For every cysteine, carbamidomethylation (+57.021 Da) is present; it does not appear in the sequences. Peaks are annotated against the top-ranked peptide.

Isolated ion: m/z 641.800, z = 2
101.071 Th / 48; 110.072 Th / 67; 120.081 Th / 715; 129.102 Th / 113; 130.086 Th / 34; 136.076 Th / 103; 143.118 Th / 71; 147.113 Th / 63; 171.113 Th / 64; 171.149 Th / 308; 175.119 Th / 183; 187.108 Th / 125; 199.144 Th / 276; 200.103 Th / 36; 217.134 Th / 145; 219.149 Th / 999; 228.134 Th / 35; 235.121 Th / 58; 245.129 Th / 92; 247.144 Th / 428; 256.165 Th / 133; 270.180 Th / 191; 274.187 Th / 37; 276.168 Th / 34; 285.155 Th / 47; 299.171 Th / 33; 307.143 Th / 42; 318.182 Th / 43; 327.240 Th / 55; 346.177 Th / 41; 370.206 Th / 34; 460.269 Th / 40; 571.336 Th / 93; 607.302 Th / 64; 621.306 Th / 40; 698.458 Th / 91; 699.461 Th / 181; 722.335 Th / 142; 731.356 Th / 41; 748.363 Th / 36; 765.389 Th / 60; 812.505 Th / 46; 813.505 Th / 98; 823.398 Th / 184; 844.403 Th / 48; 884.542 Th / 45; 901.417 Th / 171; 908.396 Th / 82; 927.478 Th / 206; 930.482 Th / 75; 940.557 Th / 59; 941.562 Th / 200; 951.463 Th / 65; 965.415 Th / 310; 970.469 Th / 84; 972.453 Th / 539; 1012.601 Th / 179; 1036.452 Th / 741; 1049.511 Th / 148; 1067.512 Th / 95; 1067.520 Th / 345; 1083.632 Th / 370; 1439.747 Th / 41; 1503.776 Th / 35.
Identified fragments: 175.119 y1 +R, 274.187 y2 +V, 460.269 y3 +W, 607.302 y4 +M[+15.9949], 722.335 y5 +D, 908.396 y7 +GE, 965.415 y8 +G, 1036.452 y9 +A, 247.144 b2 +FV, 318.182 b3 +A, 901.417 y8-CH4SO, 972.453 y9-CH4SO, 219.149 a2, 228.134 internal-VAG, 285.155 internal-VAGG, 120.081 F immonium
Possible identities:
1. FVAGGEDM[+15.9949]WVR - 99%
Formula: C57H83N15O17S
Theoretical neutral mass: 1281.5812 Da
Backbone bonds with an ion: 8 of 10
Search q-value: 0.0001
Observed mass: 1281.585 Da
Residues the ladder does not order: F1-V2, G5-E6

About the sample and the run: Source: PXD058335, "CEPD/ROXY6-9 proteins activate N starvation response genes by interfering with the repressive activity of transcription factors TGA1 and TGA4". Sample organism: Arabidopsis thaliana. Roots labeled with 150 µM biotin for 1 h; streptavidin bead enrichment of biotinylated proteins, SDS-PAGE in-gel trypsin digest, C18 StageTip cleanup; nanoLC-MS/MS on Q Exactive HF, DDA top10 HCD. The proteins had been digested by trypsin. Recorded on Q Exactive HF. Charge deconvolution was applied to those fragments whose charge was readable.